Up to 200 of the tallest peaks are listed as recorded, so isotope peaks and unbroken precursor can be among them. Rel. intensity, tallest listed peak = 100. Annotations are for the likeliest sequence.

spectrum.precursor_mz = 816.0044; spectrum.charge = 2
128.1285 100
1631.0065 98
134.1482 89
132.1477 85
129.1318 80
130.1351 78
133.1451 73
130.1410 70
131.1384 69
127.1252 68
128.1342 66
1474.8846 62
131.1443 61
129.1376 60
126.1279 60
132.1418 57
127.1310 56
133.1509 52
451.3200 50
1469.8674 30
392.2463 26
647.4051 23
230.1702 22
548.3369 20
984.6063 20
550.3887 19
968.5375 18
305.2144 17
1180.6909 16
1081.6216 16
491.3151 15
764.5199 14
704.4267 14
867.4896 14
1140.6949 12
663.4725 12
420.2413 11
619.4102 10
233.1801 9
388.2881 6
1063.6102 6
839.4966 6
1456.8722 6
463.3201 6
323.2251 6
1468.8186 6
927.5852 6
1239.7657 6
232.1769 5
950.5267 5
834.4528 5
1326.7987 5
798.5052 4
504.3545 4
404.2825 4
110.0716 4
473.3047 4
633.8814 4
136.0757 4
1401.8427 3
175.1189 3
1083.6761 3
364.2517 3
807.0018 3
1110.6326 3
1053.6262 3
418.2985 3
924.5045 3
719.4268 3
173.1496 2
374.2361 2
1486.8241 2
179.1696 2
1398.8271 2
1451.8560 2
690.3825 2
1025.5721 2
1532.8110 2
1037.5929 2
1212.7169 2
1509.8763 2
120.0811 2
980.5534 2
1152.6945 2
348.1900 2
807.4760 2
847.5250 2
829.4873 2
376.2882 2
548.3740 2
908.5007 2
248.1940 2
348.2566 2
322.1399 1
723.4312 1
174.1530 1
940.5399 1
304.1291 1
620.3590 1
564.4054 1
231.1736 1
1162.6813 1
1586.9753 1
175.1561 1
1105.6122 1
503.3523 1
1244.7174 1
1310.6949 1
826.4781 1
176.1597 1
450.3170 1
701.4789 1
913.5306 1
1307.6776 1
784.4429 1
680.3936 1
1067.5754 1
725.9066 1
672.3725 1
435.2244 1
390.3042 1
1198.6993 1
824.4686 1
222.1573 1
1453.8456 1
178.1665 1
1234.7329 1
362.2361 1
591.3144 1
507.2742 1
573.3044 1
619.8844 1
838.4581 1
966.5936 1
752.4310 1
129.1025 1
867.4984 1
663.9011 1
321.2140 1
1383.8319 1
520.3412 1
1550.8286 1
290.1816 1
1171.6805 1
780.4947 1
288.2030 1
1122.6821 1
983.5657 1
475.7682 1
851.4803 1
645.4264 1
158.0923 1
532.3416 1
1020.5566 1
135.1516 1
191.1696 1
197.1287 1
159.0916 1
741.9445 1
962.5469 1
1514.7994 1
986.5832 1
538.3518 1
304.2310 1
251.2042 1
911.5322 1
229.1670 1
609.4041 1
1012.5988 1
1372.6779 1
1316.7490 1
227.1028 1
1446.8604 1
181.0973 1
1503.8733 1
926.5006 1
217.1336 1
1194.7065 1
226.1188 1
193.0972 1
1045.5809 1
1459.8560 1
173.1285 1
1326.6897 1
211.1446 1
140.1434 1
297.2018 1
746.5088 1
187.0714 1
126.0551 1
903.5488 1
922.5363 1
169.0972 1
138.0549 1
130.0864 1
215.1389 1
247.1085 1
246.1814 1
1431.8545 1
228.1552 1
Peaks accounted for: 451.3200 -> y1 +K[+304.2071], 550.3887 -> y2 +V, 663.4725 -> y3 +L, 764.5199 -> y4 +T, 927.5852 -> y5 +Y, 984.6063 -> y6 +G, 1083.6761 -> y7 +V, 1140.6949 -> y8 +G, 1239.7657 -> y9 +V, 392.2463 -> b1 +[+304.2071]-S, 491.3151 -> b2 +V, 548.3369 -> b3 +G, 647.4051 -> b4 +V, 704.4267 -> b5 +G, 867.4896 -> b6 +Y, 968.5375 -> b7 +T, 1081.6216 -> b8 +L, 1180.6909 -> b9 +V, 746.5088 -> y4-18, 966.5936 -> y6-18, 1122.6821 -> y8-18, 473.3047 -> b2-18, 950.5267 -> b7-18, 1063.6102 -> b8-18, 1162.6813 -> b9-18, 364.2517 -> a1, 463.3201 -> a2, 520.3412 -> a3, 619.4102 -> a4, 839.4966 -> a6, 940.5399 -> a7, 1053.6262 -> a8, 1152.6945 -> a9, 807.0018 -> p-18^2, 1631.0065 -> p, 197.1287 -> int(TL-18), 215.1389 -> int(TL), 304.1291 -> int(GYT-18), 322.1399 -> int(GYT), 435.2244 -> int(GYTL), 136.0757 -> immonium Y, 305.2144 -> whole tag, 126.1279 -> reporter, 127.1252 -> reporter, 127.1310 -> reporter, 128.1285 -> reporter, 128.1342 -> reporter, 129.1318 -> reporter, 129.1376 -> reporter, 130.1351 -> reporter, 130.1410 -> reporter, 131.1384 -> reporter, 131.1443 -> reporter, 132.1418 -> reporter, 132.1477 -> reporter, 133.1451 -> reporter, 133.1509 -> reporter, 134.1482 -> reporter, 135.1516 -> reporter
Possible peptides: {"[+304.2071]-SVGVGYTLVK[+304.2071]": "99%"}
Chemical formula: C63[13C]14H129N13[15N]4O20
Error: -0.5 ppm
Share of listed intensity explained: 83%
Cleavages seen: 9 of 9
Protein: Collagen alpha-6(IV) chain isoform X1 (COL4A6, A0A9F5IE85)
Organism: Python bivittatus
Neutral mass: 1629.994 Da
Order not fixed by the main ion series: none

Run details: The sample analysed here came from Python bivittatus. Experimental condition: material: heart ventricle tissue; mixed: pooled feeding timepoints (TMT multiplex). The protease used was trypsin. Spectrometer: Q Exactive HF-X. Where isotope peaks gave a fragment's charge, it was converted to its singly charged m/z.